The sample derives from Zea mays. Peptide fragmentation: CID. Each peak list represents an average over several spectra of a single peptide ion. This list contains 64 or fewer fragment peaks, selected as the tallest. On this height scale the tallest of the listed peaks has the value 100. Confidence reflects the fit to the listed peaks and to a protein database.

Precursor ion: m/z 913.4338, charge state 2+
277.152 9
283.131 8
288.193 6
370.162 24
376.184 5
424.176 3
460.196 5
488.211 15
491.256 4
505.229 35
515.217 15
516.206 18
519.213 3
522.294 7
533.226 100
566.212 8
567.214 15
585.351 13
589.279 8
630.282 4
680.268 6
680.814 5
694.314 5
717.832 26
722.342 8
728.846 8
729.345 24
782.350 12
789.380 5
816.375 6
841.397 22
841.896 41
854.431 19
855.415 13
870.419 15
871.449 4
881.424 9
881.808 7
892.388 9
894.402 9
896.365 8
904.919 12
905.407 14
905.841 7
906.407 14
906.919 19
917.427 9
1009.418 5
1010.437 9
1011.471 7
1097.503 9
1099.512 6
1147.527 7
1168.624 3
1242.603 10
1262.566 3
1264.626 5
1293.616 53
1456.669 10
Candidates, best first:
- SGPQYPVSETEEFSIR (prob. 0.99)
Mods: none; Share of listed intensity explained: 55%; Order taken from the database: S1-G2, P3-Q4, T10-E12, F13-S14, I15-R16
Marked peaks:
  533.226 b5
  1293.616 y11
  841.896 y14^2+ isotope
  505.229 a5
  370.162 b4
  729.345 b7
  841.397 y14^2+
  516.206 b5-NH3
  515.217 b5-H2O
  905.407 parent-NH3^2+ isotope
  904.919 parent-NH3^2+
  1456.669 y12
  881.424 y7
  1097.503 y9
  283.131 internal-GPQ
  728.846 y12^2+
  522.294 y4
  816.375 b8
  288.193 y2
  630.282 b6